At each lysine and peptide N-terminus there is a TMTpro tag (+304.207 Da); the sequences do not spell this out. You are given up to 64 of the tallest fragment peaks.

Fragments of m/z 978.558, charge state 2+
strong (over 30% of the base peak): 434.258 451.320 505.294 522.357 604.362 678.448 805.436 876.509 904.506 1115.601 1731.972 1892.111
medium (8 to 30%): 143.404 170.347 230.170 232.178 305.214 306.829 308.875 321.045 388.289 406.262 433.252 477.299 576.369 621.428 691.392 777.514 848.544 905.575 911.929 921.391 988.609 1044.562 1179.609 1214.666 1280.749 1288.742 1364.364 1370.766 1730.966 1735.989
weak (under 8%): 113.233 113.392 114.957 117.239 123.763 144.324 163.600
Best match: EAVSGGVM(ox)GAVGVAK (secure)
Formula: C72[13C]14H148N18[15N]4O26S | Theoretical neutral mass: 1955.1007 Da | Share of listed intensity explained: 68% | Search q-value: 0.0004 | Protein: Perilipin-4 (Plin4, O88492) | Residues: 132-146 | Residues whose order the peaks leave open: none
Peaks accounted for:
- tag ion, 305.214
- a1, 406.262
- b1, 434.258
- y1, 451.320
- a2, 477.299
- b2, 505.294
- y2, 522.357
- a3, 576.369
- b3, 604.362
- y3, 621.428
- y4, 678.448
- b4, 691.392
- y5, 777.514
- b6, 805.436
- y6, 848.544
- a7, 876.509
- b7, 904.506
- y7, 905.575
- y8-CH4SO, 988.609
- b9-CH4SO, 1044.562
- b10-CH4SO, 1115.601
- b10, 1179.609
- b11-CH4SO, 1214.666
- b13-CH4SO, 1370.766

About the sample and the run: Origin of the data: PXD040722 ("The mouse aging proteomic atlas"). Sample origin: Mus musculus. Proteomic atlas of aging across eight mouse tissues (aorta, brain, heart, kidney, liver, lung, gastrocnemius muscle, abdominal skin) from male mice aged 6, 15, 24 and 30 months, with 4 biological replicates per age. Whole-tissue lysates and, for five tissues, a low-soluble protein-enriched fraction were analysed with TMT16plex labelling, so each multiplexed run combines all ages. Sample conditions: strain: C57BL/6J; genotype: wild type; mixed in run: ages 6, 15, 24 and 30 months. Digest: trypsin. Measurements were performed with Orbitrap Fusion Lumos as the instrument.